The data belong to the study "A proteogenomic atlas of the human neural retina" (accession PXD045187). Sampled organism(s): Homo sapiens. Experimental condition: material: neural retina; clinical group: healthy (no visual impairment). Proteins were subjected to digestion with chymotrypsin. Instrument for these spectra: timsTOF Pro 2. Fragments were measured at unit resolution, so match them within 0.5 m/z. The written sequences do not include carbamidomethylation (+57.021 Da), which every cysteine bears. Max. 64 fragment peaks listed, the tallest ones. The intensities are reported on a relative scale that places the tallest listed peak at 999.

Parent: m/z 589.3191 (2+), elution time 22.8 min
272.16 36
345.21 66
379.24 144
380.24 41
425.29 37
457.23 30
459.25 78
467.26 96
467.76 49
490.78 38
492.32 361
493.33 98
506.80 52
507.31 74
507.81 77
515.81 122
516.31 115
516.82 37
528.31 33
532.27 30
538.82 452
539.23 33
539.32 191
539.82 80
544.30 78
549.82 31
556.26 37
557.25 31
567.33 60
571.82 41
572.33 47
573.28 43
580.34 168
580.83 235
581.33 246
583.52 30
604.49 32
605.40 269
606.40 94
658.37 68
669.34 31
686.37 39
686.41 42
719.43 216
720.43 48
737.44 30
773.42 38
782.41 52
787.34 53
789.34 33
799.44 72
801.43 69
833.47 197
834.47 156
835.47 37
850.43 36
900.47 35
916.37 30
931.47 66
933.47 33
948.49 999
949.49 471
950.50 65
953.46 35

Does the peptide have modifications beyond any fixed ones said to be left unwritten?
No reportable modification.

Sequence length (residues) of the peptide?
Length: 10 residues.

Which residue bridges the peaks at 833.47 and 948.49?
A residue mass of 115.03, that of aspartate (D), matches the observed gap of 115.02.

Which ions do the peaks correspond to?
948.49 is y8 | 949.49 is y8 isotope | 538.82 is y9^2 | 492.32 is y4 | 605.40 is y5 | 719.43 is y6 | 833.47 is y7 | 580.34 is precursor-H2O^2 | 379.24 is y3 | 493.33 is y4 isotope | 606.40 is y5 isotope | 459.25 is b4 | 799.44 is b7 | 658.37 is a6 | 345.21 is b3 | 931.47 is y8-NH3 | 782.41 is b7-NH3 | 720.43 is y6 isotope | 573.28 is b5 | 686.41 is b6 | 380.24 is y3 isotope | 556.26 is b5-NH3 | 669.34 is b6-NH3

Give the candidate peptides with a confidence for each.
TKDNNLLGRF 0.99

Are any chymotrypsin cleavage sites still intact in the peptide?
2: after L6 and L7.

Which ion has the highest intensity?
At m/z 948.49 the ion is y8, which denotes the last 8 residues (DNNLLGRF), charge 1+.

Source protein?
Heat shock 70 kDa protein 1-like (HSPA1L, P34931), residues 452 to 461; the same sequence is also encoded elsewhere (other genes: 2).